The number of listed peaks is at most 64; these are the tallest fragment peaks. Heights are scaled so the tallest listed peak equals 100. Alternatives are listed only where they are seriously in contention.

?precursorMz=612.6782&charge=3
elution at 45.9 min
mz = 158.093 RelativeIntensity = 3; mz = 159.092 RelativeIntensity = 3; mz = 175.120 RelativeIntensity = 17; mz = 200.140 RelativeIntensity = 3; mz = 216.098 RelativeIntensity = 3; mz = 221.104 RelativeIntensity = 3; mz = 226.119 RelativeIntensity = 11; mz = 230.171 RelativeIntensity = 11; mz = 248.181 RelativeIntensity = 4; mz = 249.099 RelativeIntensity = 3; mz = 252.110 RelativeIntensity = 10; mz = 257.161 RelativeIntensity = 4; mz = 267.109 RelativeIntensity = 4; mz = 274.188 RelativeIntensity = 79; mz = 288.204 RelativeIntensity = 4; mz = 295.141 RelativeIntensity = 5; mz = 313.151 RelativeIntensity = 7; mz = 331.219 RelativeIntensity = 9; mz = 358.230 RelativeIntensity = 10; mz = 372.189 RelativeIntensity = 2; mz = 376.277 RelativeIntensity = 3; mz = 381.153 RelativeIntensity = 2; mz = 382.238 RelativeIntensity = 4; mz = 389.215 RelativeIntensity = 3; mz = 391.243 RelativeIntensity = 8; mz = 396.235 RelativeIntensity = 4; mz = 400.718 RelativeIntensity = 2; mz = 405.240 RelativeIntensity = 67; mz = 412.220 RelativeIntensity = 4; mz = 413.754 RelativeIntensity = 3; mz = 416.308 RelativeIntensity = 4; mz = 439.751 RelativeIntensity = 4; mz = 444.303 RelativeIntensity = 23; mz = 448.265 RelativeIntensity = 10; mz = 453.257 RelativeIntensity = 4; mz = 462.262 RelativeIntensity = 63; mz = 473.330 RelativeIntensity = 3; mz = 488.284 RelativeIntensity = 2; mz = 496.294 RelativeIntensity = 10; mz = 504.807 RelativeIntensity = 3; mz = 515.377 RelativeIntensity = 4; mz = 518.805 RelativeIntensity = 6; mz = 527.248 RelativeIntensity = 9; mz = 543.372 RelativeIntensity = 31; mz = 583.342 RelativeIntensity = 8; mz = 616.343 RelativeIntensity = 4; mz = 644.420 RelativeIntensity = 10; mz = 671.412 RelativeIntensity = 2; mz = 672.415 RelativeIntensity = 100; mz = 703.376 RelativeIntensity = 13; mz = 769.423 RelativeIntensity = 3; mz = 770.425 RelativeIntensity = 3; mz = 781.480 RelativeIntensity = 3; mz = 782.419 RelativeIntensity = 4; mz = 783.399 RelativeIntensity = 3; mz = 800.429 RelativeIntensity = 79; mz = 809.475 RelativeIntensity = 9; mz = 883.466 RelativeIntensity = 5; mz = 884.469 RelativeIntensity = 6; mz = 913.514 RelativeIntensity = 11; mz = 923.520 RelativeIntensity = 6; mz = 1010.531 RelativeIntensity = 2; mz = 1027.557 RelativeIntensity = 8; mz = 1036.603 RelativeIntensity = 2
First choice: (+229.16)-TIVEHNLPSQVDVR
ID confidence: firm, 99%
Molecular formula: C77[13C]4H135N22[15N]O25; Calculated mass: 1835.0104 Da; Backbone bonds with an ion: 13 of 13; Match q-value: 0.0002; From protein: Axotactin (axo, M9PE65); Protein's organism: Drosophila melanogaster
Assigned peaks: 158.093 -> y(1)-NH3 | 175.120 -> y(1) | 216.098 -> internal SQ | 230.171 -> whole tag | 249.099 -> internal EH-H2O | 252.110 -> internal HN | 257.161 -> y(2)-NH3 | 267.109 -> internal EH | 274.188 -> y(2) | 295.141 -> internal PSQ-H2O | 313.151 -> internal PSQ | 331.219 -> b(1) | 372.189 -> y(3)-NH3 | 381.153 -> internal EHN | 389.215 -> y(3) | 396.235 -> b(5)-H2O++ | 400.718 -> y(7)++ | 405.240 -> b(5)++ | 412.220 -> internal NLPS | 416.308 -> a(2) | 444.303 -> b(2) | 453.257 -> b(6)-H2O++ | 462.262 -> b(6)++ | 488.284 -> y(4) | 515.377 -> a(3) | 518.805 -> b(7)++ | 527.248 -> internal PSQVD | 543.372 -> b(3) | 616.343 -> y(5) | 644.420 -> a(4) | 672.415 -> b(4) | 703.376 -> y(6) | 781.480 -> a(5) | 782.419 -> y(7)-H2O | 783.399 -> y(7)-NH3 | 800.429 -> y(7) | 809.475 -> b(5) | 913.514 -> y(8) | 923.520 -> b(6) | 1010.531 -> y(9)-NH3 | 1027.557 -> y(9) | 1036.603 -> b(7)

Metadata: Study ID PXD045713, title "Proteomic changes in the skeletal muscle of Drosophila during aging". The sample analysed here came from Drosophila melanogaster. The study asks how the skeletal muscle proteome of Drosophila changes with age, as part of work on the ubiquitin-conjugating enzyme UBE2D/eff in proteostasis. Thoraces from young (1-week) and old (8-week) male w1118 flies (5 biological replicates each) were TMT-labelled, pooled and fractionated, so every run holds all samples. Sample details: run type: fraction series; strain: w1118; material: thorax (skeletal muscle), male; mixed conditions: age 1 week and 8 weeks; fraction: 15. Digestion enzyme: trypsin. Fragmentation: HCD; instrument: Orbitrap Fusion.